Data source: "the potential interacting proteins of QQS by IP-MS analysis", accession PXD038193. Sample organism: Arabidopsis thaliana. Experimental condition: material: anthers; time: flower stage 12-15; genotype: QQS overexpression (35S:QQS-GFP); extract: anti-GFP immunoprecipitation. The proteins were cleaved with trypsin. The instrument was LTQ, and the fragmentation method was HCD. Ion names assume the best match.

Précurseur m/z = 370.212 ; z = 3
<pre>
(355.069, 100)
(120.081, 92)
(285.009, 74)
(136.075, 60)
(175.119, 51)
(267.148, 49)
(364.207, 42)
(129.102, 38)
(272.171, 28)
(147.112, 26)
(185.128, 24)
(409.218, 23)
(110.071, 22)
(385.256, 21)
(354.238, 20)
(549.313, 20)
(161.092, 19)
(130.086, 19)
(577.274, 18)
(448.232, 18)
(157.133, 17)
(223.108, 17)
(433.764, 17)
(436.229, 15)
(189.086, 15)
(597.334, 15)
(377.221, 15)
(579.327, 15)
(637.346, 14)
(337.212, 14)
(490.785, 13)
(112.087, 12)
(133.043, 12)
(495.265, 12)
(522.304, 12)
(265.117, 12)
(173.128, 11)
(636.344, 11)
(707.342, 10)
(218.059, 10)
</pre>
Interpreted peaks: 112.087 is imm(R-NH3) | 175.119 is y1 | 272.171 is y2 | 364.207 is precursor-H2O³⁺ | 377.221 is y6²⁺ | 385.256 is y3 | 433.764 is y7²⁺ | 490.785 is y8²⁺ | 495.265 is b4-NH3 | 579.327 is y5-H2O | 597.334 is y5 | 707.342 is b6-NH3
Candidates:
1. QNLRPDIPR - secure
Modifications: none
Formula: C47H81N17O14
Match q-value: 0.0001
Neutral mass: 1107.614 Da